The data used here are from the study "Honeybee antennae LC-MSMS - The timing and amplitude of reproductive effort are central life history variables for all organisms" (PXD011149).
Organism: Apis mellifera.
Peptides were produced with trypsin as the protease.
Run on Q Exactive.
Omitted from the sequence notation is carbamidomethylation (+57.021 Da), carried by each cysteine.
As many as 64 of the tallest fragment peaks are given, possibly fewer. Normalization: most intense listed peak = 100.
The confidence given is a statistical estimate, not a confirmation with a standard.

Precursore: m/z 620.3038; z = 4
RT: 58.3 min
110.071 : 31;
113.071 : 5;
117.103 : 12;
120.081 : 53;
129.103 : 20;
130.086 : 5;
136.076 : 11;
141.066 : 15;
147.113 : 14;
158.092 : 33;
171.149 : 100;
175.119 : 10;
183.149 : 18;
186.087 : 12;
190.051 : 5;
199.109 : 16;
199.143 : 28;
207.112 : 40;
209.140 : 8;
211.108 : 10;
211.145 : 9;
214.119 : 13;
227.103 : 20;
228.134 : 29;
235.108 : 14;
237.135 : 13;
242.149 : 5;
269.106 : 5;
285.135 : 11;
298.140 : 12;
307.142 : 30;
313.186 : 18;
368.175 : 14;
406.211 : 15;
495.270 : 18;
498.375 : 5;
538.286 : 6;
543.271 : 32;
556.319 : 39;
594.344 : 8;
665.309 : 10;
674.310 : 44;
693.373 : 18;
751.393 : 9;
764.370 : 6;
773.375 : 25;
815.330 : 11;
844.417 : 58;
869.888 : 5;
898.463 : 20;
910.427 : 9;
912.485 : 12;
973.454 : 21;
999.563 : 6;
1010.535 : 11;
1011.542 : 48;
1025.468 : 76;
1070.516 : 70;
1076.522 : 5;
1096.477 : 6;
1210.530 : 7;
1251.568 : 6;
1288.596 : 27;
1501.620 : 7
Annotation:
| m/z | ion |
|---|---|
| 147.11 | y1 |
| 307.14 | y2 |
| 406.21 | y3 |
| 543.27 | y4 |
| 674.31 | y5 |
| 773.38 | y6 |
| 844.42 | y7 |
| 973.45 | y8 |
| 1070.52 | y9 |
| 1501.62 | y13 |
| 199.14 | b2 |
| 313.19 | b3 |
| 129.10 | y1-H2O |
| 130.09 | y1-NH3 |
| 171.15 | a2 |
| 158.09 | int NA-CO |
| 183.15 | int PI-CO |
| 186.09 | int NA |
| 199.11 | int PE-CO |
| 209.14 | int HV-CO |
| 211.15 | int PI |
| 214.12 | int VN |
| 227.10 | int PE |
| 237.14 | int HV |
| 269.11 | int MH |
| 285.14 | int FH |
| 298.14 | int PEA |
| 368.18 | int VMH |
| 495.27 | int PIFH |
| 665.31 | int PEAVMH |
| 110.07 | H immonium |
| 120.08 | F immonium |
First choice: VVNAPIFHVNSDDPEAVMHVCK
Conf.: 0.99
Close rivals: -
PTMs: only the fixed ones
Calculated mass: 2477.1832 Da
Share of listed intensity explained: 61%
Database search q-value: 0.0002
Protein match: 2-oxoglutarate dehydrogenase, mitochondrial (LOC408286, A0A7M7MPY4)
Residues: 482-503
Measured neutral mass: 2477.186 Da
Residues the ladder does not order: A4-V9, N10-D13